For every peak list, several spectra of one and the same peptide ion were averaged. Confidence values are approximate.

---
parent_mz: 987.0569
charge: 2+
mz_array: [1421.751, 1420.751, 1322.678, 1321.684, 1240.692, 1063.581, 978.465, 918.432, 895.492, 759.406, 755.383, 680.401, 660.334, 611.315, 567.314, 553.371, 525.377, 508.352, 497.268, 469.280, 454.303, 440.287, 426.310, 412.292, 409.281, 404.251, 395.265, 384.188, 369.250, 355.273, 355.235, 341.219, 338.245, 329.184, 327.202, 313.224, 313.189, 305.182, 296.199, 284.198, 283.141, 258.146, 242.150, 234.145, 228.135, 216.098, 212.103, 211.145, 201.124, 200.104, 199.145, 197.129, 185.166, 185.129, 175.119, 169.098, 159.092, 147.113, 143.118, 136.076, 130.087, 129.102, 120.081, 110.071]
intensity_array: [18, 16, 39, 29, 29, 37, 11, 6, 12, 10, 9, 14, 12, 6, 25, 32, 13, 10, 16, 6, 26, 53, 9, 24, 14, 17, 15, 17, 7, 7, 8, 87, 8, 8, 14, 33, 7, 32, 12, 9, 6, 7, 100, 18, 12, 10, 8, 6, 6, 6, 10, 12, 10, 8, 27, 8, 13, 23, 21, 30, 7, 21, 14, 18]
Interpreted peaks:
mz,ion
147.11,y(1)
234.15,y(2)
305.18,y(3)
404.25,y(4)
567.31,y(5)
680.40,y(6)
895.49,y(8)
1063.58,y(10)
1321.68,y(13)
1420.75,y(14)
242.15,b(3)
341.22,b(4)
440.29,b(5)
553.37,b(6)
129.10,y(1)-H2O
130.09,y(1)-NH3
143.12,a(2)
313.22,a(4)
412.29,a(5)
525.38,a(6)
169.10,PA internal
185.13,LA internal
199.15,VV internal
212.10,NP internal
216.10,SQ internal
258.15,VAS internal
283.14,NPA internal
284.20,LAV internal
329.18,SQI internal
369.25,VLVG internal
384.19,PASQ internal
497.27,PASQI internal
660.33,PASQIY internal
136.08,imm(Y)
1322.68,y(13) iso1
1421.75,y(14) iso1
Putative peptide: GLAVVLVGSNPASQIYVASK - 0.99
Molecular formula: C89H149N23O27
Explained intensity: 71%
From protein: Bifunctional protein FolD (folD, P24186)

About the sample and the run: This sample is of Escherichia coli origin. Spectra were acquired by HCD fragmentation.